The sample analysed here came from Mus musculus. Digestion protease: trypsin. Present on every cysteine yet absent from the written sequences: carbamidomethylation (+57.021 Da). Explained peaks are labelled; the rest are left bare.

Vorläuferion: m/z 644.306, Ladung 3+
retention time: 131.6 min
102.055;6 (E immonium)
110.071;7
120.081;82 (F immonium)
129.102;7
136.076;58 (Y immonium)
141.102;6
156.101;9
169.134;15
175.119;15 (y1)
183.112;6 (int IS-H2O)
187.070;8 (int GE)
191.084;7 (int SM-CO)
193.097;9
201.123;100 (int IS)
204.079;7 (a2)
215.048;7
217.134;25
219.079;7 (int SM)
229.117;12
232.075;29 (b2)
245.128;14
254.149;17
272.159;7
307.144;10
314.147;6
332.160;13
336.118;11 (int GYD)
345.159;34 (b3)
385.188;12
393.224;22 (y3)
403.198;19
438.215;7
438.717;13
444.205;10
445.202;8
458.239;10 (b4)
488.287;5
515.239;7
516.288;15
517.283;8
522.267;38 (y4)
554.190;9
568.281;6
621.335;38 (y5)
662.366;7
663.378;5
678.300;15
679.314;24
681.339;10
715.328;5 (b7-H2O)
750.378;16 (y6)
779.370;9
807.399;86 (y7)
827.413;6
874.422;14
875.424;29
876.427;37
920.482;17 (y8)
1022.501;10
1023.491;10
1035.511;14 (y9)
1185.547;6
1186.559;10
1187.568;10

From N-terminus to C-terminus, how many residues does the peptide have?
The peptide has 17 residues.

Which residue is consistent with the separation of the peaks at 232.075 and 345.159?
Peak-to-peak difference 113.084; matches leucine or isoleucine (L/I), residue mass 113.084.

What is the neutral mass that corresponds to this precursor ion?
Using (m/z − 1.00728) × 3, the mass is 1929.896 Da.

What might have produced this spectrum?
1. ACLISMGYDLGEVEFAR: almost certain, 99%
Likely interfering peptide: DIPFSAIYFPVYAHCK (3+, m/z 643.32): b2 229.117, y2 307.144, y3 444.205, y4 515.239, y5 678.300, y7 874.422